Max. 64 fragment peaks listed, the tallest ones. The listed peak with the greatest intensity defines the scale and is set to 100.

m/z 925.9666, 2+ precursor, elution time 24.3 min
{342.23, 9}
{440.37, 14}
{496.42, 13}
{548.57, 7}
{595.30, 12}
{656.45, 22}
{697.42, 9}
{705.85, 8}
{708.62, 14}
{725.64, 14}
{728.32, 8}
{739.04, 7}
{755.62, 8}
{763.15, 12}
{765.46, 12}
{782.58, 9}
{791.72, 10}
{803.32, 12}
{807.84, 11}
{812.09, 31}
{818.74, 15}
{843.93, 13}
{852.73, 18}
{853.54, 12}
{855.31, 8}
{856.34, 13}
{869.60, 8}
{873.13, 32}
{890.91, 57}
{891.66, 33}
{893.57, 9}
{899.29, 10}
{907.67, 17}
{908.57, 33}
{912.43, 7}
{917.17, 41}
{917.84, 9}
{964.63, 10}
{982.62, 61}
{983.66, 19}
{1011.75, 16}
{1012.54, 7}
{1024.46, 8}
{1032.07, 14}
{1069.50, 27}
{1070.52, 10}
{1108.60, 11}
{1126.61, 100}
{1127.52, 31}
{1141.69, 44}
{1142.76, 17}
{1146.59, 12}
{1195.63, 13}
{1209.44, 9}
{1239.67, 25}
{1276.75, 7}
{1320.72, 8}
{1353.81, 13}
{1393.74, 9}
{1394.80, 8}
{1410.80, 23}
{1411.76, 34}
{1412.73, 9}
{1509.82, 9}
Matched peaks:
* 1126.61 = y11
* 982.62 = y9
* 917.17 = parent-H2O^2
* 1411.76 = b14
* 1127.52 = y11 M+1
* 812.09 = y16^2
* 1069.50 = y10
* 1239.67 = y12
* 1410.80 = y14
* 656.45 = y6
* 983.66 = y9 M+1
* 440.37 = y4
* 708.62 = b7-NH3
* 725.64 = b7
* 1353.81 = y13
* 1195.63 = b12
* 765.46 = b8-NH3
* 1108.60 = y11-H2O
* 1070.52 = y10 M+1
* 1509.82 = y15
* 1393.74 = b14-H2O or y14-NH3
* 1412.73 = b14 M+1
* 342.23 = b3
* 782.58 = b8
* 705.85 = y14^2
* 755.62 = y15^2
* 869.60 = b9
Hits:
1. VELVGNIGSPNDTDGVHK	0.99
PTMs: none | Molecular formula: C78H127N23O29 | Precursor error: +0.9 ppm | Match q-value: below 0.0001 | Precursor neutral mass: 1849.919 Da | Order not shown by the fragments: V1-E2, P10-D12, T13-D14, G15-K18

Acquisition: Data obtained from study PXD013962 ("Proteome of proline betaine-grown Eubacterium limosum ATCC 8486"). Sample: Eubacterium limosum. The sample: strain: ATCC 8486; material: cells; medium: defined medium with 50 mM proline betaine; treatment: growth substrate proline betaine. The protease here was trypsin. Acquired on Orbitrap Fusion. Fragments were measured at unit resolution, so match them within 0.5 m/z.